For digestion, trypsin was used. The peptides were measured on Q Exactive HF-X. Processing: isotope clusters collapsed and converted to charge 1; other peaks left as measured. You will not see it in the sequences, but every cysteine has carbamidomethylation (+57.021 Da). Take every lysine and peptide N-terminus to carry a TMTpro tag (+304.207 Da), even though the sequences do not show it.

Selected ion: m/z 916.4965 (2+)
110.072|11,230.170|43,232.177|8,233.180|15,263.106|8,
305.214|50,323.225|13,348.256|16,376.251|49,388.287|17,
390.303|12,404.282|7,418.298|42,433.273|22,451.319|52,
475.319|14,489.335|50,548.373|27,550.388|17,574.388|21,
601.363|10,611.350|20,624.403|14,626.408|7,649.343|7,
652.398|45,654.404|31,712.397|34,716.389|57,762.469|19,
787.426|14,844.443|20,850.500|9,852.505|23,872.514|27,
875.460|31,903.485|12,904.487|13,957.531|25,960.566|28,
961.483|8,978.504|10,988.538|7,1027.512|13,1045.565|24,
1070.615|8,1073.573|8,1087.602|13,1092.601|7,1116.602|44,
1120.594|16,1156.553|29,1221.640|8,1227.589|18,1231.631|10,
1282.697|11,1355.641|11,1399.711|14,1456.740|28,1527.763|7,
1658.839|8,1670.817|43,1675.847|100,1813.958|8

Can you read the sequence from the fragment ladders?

The precursor at m/z 916.4965, charge 2+, has a neutral mass of 1830.978 Da.

Reading from the C-terminal end, the y series starts at water plus a proton (19.018):
y1 451.319: +432.301 = K(+304.21)
y2 611.350: +160.031 = C(+57.02)
y3 712.397: +101.047 = T
y4 875.460: +163.063 = Y
y5 988.538: +113.078 = L/I
y6 1045.565: +57.027 = G
y7 1116.602: +71.037 = A
y8 1231.631: +115.029 = D
y10 1399.711: +168.080 = a gap consistent with A + P
y11 1456.740: +57.029 = G
Step from the last y ion to MH+: 375.25 = A with the terminal +304.21

With a proton (1.007) as the starting point, the b ladder from the N-terminus reads:
b1 376.251: +375.244 = A with the terminal +304.21
b2 433.273: +57.022 = G
b4 601.363: +168.090 = a gap consistent with A + P
b5 716.389: +115.026 = D
b6 787.426: +71.037 = A
b7 844.443: +57.017 = G
b8 957.531: +113.088 = L/I
b9 1120.594: +163.063 = Y
b10 1221.640: +101.046 = T
MH+ minus water minus the last b ion: 592.34 = a gap consistent with C(+57.02) + K(+304.21)

The steps fix AG[168.090]DAGLYTCK, where a mass stands for residues that they leave open. L stands for leucine or isoleucine, which have the same mass.

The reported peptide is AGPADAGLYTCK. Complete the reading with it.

- PA: calculated 168.090, observed 168.090
The peptide's calculated mass is 1830.980 Da.

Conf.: 0.99
What each peak is: 305.214 = intact tag, 348.256 = a1, 376.251 = b1, 433.273 = b2, 451.319 = y1, 601.363 = b4, 611.350 = y2, 712.397 = y3, 716.389 = b5, 787.426 = b6, 844.443 = b7, 875.460 = y4, 957.531 = b8, 988.538 = y5, 1045.565 = y6, 1092.601 = a9, 1116.602 = y7, 1120.594 = b9, 1221.640 = b10, 1231.631 = y8, 1399.711 = y10, 1456.740 = y11